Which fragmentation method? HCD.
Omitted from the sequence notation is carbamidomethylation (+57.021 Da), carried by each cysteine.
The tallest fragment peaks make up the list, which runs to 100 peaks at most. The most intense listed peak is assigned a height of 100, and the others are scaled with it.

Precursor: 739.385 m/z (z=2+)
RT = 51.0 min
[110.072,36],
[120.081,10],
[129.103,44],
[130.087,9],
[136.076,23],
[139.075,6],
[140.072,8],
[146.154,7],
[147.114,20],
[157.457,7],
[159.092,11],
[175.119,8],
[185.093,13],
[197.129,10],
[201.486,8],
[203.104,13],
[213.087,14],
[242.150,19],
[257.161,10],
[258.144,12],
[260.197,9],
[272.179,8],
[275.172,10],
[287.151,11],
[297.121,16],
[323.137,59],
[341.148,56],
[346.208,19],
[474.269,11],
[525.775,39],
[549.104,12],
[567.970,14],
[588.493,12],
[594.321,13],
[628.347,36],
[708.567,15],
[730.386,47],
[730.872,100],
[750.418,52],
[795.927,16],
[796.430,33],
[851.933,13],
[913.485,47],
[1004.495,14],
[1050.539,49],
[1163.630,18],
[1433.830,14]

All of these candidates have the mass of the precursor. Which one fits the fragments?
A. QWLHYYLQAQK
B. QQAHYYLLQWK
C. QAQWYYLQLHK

A

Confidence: 99%
What each peak is: 110.072 = imm H; 129.103 = y1-H2O; 130.087 = y1-NH3; 136.076 = imm Y; 147.114 = y1; 159.092 = imm W; 242.150 = int LQ; 257.161 = y2-H2O; 258.144 = y2-NH3; 275.172 = y2; 287.151 = a2; 346.208 = y3; 474.269 = y4; 525.775 = y8(2+); 730.386 = prec-H2O(2+); 730.872 = prec-NH3(2+); 750.418 = y6; 913.485 = y7; 1004.495 = b7; 1050.539 = y8; 1163.630 = y9